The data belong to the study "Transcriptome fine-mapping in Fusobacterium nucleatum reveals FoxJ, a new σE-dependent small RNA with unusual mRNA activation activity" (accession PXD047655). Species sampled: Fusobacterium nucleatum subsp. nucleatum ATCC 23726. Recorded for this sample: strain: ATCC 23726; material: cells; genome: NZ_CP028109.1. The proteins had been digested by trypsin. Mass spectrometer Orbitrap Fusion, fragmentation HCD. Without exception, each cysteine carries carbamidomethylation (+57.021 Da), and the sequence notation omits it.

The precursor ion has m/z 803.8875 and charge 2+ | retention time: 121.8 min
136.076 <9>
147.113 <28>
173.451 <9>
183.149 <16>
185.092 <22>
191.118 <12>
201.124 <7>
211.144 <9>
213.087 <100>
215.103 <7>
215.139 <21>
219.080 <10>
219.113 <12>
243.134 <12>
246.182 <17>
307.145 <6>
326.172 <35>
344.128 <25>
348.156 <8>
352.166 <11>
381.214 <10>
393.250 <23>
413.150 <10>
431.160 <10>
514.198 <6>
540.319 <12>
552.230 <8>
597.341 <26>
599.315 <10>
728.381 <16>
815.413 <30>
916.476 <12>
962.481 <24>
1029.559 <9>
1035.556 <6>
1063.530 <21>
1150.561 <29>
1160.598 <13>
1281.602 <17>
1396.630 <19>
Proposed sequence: LPDMSTFSMGFFVK (confidence 0.99)
Calculated monoisotopic mass: 1605.7571 Da
Precursor error: +2.1 ppm
Matched intensity: 73%
Backbone bonds with an ion: 12 of 13
From protein: Peptidase M16 inactive domain protein (HMPREF0397_0164, D5RAC9)
Taxon: Fusobacterium nucleatum
Precursor neutral mass: 1605.760 Da
Order taken from the database: L1-P2
Identified fragments: 147.113 = y1, 246.182 = y2, 393.250 = y3, 540.319 = y4, 597.341 = y5, 728.381 = y6, 815.413 = y7, 962.481 = y8, 1063.530 = y9, 1150.561 = y10, 1281.602 = y11, 1396.630 = y12, 211.144 = b2, 326.172 = b3, 183.149 = a2, 185.092 = internal-PD-CO, 213.087 = internal-PD, 219.080 = internal-MS, 344.128 = internal-PDM, 352.166 = internal-GFF, 431.160 = internal-PDMS